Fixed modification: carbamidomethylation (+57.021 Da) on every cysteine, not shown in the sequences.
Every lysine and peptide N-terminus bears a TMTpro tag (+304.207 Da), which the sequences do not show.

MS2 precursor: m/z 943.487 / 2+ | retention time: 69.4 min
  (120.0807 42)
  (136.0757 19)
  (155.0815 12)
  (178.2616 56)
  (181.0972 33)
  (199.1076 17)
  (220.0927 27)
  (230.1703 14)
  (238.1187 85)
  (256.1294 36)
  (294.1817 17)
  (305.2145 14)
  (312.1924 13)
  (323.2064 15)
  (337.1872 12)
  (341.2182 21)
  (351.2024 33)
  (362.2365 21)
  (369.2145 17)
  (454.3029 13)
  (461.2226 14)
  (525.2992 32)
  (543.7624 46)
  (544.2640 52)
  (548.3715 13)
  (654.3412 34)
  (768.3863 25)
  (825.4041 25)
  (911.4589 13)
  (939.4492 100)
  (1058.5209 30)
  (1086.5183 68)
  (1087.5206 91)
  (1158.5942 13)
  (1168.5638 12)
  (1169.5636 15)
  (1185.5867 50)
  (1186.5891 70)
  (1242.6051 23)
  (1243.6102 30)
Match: GYENGNFVGPTIISN
Confidence in the match: confident, 99%
Runners-up: n/a
Modifications: only the fixed ones; Elemental formula: C78[13C]7H129N19[15N]2O27; Intensity explained: 71%; From protein: Methylmalonate-semialdehyde/malonate-semialdehyde dehydrogenase [acylating], mitochondrial (Aldh6a1, Q9EQ20); Cleavage: one end was not made by the enzyme
Peak labels: [(120.0807, "immonium F"), (136.0757, "immonium Y"), (220.0927, "y2"), (238.1187, "GPT-H2O internal"), (256.1294, "GPT internal"), (294.1817, "PTI-H2O internal"), (305.2145, "cleaved tag"), (312.1924, "PTI internal"), (362.2365, "b1"), (369.2145, "GPTI internal"), (525.2992, "b2"), (654.3412, "b3"), (768.3863, "b4"), (825.4041, "b5"), (911.4589, "a6"), (939.4492, "b6"), (1058.5209, "a7"), (1086.5183, "b7"), (1087.5206, "b7 13C"), (1168.5638, "b8-NH3"), (1169.5636, "b8-NH3 13C"), (1185.5867, "b8"), (1186.5891, "b8 13C"), (1242.6051, "b9"), (1243.6102, "b9 13C")]

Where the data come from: The material is from Mus musculus. Experimental condition: material: heart. Protease for the digest: trypsin. Spectra were recorded on Orbitrap Fusion Lumos using HCD fragmentation.